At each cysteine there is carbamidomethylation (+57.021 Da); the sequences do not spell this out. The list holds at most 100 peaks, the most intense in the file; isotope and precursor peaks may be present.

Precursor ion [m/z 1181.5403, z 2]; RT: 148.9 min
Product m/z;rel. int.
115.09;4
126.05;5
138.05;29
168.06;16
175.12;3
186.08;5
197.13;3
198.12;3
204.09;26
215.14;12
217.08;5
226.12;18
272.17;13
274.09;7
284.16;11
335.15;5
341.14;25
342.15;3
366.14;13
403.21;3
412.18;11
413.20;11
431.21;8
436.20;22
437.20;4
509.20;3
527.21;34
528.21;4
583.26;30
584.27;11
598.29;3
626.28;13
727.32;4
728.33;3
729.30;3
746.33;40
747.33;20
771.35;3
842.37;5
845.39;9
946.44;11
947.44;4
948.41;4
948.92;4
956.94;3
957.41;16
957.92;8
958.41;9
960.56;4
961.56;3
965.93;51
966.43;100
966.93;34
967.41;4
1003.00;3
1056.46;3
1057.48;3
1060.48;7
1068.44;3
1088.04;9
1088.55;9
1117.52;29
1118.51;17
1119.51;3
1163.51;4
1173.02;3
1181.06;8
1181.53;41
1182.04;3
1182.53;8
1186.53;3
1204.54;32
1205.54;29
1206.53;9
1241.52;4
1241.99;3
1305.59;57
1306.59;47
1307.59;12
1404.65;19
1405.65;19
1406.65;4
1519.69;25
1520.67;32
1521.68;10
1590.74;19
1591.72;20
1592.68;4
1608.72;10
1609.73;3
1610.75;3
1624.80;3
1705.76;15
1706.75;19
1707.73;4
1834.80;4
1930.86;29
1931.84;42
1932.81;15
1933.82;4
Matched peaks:
- y1 +R, 175.12
- y2 +C, 335.15
- y3 +T, 436.20
- y4 +F, 583.26
- y5 +Y, 746.33
- y6 +V, 845.39
- y7 +T, 946.44
- y8 +N, 1060.48
- y9 +G, 1117.52
- y10 +S, 1204.54
- y11 +T, 1305.59
- y12 +V, 1404.65
- y13 +D, 1519.69
- y15 +DA, 1705.76
- y17 +PQ, 1930.86
- y17^2, 965.93
- b2 +IT, 215.14
- b4 +SE, 431.21
- b7 +PQD, 771.35
- b9 +AD, 957.41
- y5-NH3, 729.30
- y10-H2O, 1186.53
- b2-H2O, 197.13
- b3-H2O, 284.16
- b4-H2O, 413.20
- a4, 403.21
- int PQ-CO, 198.12
- int SE, 217.08
- int PQ, 226.12
- int PQD, 341.14
- int PQDA, 412.18
- int PQDAD, 527.21
- int PQDADV, 626.28
- int PQD 13C, 342.15
- y3 13C, 437.20
- int PQDAD 13C, 528.21
- y4 13C, 584.27
- y5 13C, 747.33
- y7 13C, 947.44
- b9 13C, 958.41
- y17^2 13C, 966.43
- y17^2 13C2, 966.93
- y10 13C, 1205.54
- y11 13C, 1306.59
- y11 13C2, 1307.59
- y12 13C, 1405.65
- y12 13C2, 1406.65
- y15 13C, 1706.75
Possible sequences:
- ITSEPQDADVTSGNTVYFTCR via the M+1 peak - 90%
Intensity explained: 65% | Bond coverage: 17 of 20 | Source protein: Peroxidasin homolog (PXDN, Q92626) | Protein positions: 248-268 | Protein's organism: Homo sapiens

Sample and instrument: Species: Homo sapiens. Sample details: fraction: 02. Proteins were cut into peptides with trypsin. Spectra were acquired by HCD fragmentation.